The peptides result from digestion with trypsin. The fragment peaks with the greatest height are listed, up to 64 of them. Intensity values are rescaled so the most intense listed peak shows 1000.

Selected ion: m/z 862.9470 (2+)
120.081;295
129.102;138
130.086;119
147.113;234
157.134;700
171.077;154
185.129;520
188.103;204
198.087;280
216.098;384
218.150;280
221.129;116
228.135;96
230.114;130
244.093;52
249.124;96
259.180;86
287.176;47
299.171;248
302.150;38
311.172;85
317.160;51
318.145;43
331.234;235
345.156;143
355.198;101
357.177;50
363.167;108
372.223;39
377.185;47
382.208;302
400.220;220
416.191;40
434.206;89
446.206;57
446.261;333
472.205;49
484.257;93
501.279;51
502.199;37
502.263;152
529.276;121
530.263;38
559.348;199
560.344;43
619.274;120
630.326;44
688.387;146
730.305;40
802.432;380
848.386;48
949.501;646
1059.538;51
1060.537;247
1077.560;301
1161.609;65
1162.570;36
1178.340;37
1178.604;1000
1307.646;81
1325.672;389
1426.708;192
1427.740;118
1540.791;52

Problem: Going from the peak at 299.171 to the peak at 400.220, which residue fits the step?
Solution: The spacing of 101.049 matches threonine (T), whose residue mass is 101.048.

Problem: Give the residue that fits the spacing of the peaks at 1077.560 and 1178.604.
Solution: For a gap of 101.044, the match is threonine (T), with residue mass 101.048.

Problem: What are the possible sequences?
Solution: ALNTFTQFNELDLAK, 0.99

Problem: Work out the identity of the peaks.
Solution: 147.113 y1+ | 218.150 y2+ | 331.234 y3+ | 446.261 y4+ | 559.348 y5+ | 688.387 y6+ | 802.432 y7+ | 949.501 y8+ | 1077.560 y9+ | 1178.604 y10+ | 1325.672 y11+ | 185.129 b2+ | 299.171 b3+ | 400.220 b4+ | 129.102 y1-H2O+ | 130.086 y1-NH3+ | 1059.538 y9-H2O+ | 1060.537 y9-NH3+ | 382.208 b4-H2O+ | 529.276 b5-H2O+ | 530.263 b5-NH3+ | 630.326 b6-H2O+ | 157.134 a2+ | 372.223 a4+ | 188.103 internal-NT-CO | 198.087 internal-NT-H2O | 216.098 internal-NT | 221.129 internal-TF-CO | 228.135 internal-LN | 230.114 internal-TQ | 244.093 internal-NE | 249.124 internal-TF | 345.156 internal-NTF-H2O | 357.177 internal-NEL | 363.167 internal-NTF | 377.185 internal-FTQ | 472.205 internal-NELD | 120.081 F immonium | 560.344 y5+ isotope

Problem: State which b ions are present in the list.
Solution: b2, b3 and b4.

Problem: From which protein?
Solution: ATP-dependent nuclease subunit B (B0X56_02590, A0ABD6QY59, Helicobacter pylori), residues 204 to 218 (not unique: other genes encoding it, 35).

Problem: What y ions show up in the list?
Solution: y1, y2, y3, y4, y5, y6, y7, y8, y9, y10 and y11.